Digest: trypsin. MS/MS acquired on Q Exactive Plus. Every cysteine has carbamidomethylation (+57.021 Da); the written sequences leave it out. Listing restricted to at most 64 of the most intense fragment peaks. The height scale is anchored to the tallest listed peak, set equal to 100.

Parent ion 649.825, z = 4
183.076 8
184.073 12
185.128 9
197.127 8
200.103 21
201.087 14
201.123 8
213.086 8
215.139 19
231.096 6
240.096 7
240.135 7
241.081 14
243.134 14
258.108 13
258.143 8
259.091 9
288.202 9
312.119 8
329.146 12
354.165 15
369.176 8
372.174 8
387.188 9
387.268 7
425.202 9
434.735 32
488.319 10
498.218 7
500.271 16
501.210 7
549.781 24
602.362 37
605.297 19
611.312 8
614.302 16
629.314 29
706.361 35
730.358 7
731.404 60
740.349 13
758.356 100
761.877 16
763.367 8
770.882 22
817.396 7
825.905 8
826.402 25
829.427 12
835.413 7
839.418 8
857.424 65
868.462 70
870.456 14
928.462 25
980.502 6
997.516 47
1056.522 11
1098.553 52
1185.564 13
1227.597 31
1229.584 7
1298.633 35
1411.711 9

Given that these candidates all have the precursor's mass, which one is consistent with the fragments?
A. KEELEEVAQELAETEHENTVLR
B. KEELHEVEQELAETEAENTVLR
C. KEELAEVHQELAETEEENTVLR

Chosen: A (KEELEEVAQELAETEHENTVLR). Matched fragment ions of the b and y series: 23 for A, 8 for B and 8 for C.

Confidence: 99%
Identified fragments:
- y2, 288.202
- y3, 387.268
- y4, 488.319
- y5, 602.362
- y6, 731.404
- y7, 868.462
- y7++, 434.735
- y9, 1098.553
- y9++, 549.781
- y10, 1227.597
- y10++, 614.302
- y12, 1411.711
- y12++, 706.361
- y13++, 770.882
- b2, 258.143
- b3, 387.188
- b4, 500.271
- b5, 629.314
- b6, 758.356
- b7, 857.424
- b8, 928.462
- b9, 1056.522
- b10, 1185.564
- y10-H2O++, 605.297
- y13-H2O++, 761.877
- y14-H2O++, 825.905
- y14-NH3++, 826.402
- b2-H2O, 240.135
- b3-H2O, 369.176
- b6-H2O, 740.349
- b7-H2O, 839.418
- a6, 730.358
- a7, 829.427
- prec++, 1298.633
- internal AE-H2O, 183.076
- internal LA, 185.128
- internal AQ, 200.103
- internal AE, 201.087
- internal TV, 201.123
- internal ET-H2O, 213.086
- internal EL-CO, 215.139
- internal ET, 231.096
- internal QE-H2O, 240.096
- internal EE-H2O, 241.081
- internal EL, 243.134
- internal QE, 258.108
- internal EE, 259.091
- internal AQE, 329.146
- internal EEL-H2O, 354.165
- internal EEL, 372.174